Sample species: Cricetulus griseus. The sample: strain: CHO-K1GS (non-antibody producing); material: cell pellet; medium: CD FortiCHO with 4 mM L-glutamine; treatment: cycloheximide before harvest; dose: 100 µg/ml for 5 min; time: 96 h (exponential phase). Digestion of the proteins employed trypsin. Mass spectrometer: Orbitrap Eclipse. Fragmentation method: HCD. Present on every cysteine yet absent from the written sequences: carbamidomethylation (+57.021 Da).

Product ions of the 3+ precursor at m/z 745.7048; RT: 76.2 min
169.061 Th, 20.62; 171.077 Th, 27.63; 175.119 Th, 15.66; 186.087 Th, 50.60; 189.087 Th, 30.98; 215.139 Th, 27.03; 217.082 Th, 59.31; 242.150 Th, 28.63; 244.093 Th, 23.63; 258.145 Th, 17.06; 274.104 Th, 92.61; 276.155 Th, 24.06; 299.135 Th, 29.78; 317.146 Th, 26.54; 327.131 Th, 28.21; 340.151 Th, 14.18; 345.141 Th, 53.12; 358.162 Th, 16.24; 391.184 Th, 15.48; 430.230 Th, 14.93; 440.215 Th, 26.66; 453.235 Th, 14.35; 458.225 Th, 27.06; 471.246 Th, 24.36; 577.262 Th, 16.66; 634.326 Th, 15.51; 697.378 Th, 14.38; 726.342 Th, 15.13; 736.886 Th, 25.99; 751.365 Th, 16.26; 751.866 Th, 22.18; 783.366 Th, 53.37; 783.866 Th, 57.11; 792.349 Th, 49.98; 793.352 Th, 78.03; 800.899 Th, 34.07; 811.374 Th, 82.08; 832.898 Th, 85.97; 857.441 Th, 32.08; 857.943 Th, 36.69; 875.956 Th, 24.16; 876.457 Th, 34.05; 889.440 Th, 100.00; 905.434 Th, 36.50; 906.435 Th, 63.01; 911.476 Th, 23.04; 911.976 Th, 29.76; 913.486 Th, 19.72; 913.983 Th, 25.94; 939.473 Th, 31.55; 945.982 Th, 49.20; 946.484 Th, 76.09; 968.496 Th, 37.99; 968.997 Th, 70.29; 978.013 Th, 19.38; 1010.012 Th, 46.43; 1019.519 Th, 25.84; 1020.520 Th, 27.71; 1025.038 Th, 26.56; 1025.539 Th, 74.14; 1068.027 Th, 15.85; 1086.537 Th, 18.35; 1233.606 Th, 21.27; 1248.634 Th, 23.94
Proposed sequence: TDGALLVNAM[+15.9949]FFKPHWDEK [very high, 99%]
Monoisotopic mass: 2234.0830 Da | Mass error: +4.3 ppm | Matched intensity: 60% | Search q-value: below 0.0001 | Observed mass: 2234.093 Da | Residues the ladder does not order: T1-D2, A9-M10, P14-H15, E18-K19
Fragment assignments: 276.155 -> y2 | 391.184 -> y3 | 577.262 -> y4 | 811.374 -> y6 | 939.473 -> y7 | 1086.537 -> y8 | 1233.606 -> y9 | 726.342 -> y11^2 | 783.366 -> y12^2 | 832.898 -> y13^2 | 889.440 -> y14^2 | 945.982 -> y15^2 | 1010.012 -> y17^2 | 217.082 -> b2 | 274.104 -> b3 | 345.141 -> b4 | 458.225 -> b5 | 258.145 -> y2-18 | 751.365 -> y12-64^2 | 800.899 -> y13-64^2 | 857.441 -> y14-64^2 | 913.983 -> y15-64^2 | 978.013 -> y17-64^2 | 327.131 -> b4-18 | 440.215 -> b5-18 | 189.087 -> a2 | 317.146 -> a4 | 430.230 -> a5 | 186.087 -> internal NA | 242.150 -> internal GAL | 244.093 -> internal DGA | 751.866 -> y12-64^2 iso1 | 783.866 -> y12^2 iso1 | 857.943 -> y14-64^2 iso1 | 946.484 -> y15^2 iso1
Apparently also in the isolation window: EIDLLLGQTDDTR, 2+, precursor 744.88. Ions: 175.119 -> y1 | 358.162 -> b3 | 471.246 -> b4 | 792.349 -> y7 | 905.434 -> y8